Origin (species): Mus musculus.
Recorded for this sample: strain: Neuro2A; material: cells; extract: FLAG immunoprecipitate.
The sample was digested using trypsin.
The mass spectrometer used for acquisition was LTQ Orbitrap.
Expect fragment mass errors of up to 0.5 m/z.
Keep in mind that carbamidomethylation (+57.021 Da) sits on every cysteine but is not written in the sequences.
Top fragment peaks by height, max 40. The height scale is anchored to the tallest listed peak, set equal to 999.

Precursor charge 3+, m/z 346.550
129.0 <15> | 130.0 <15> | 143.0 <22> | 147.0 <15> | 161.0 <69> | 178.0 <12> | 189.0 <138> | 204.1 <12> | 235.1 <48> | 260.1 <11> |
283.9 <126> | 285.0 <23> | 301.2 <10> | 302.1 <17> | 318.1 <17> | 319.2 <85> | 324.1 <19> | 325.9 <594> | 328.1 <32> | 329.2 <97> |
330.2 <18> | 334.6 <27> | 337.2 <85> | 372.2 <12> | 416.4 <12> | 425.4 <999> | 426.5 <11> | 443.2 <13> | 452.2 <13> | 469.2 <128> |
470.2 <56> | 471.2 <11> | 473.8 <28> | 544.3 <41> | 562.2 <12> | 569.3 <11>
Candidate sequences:
  TSPAIVPPKK (very strong, 99%)
Mods: none; Chemical formula: C48H84N12O13; Cleavages seen: 2 of 9; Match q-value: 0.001; Protein: Probable helicase senataxin (Setx, A2AKX3); Species: Mus musculus; Measured neutral mass: 1036.628 Da; Stretches of unproven order: T1-S2, P3-V6, P7-K10
Explained peaks: [(161.0, "a2"), (189.0, "b2"), (235.1, "y4^2"), (283.9, "y8^3"), (329.2, "a4"), (425.4, "y8^2"), (469.2, "y4 or y9^2")]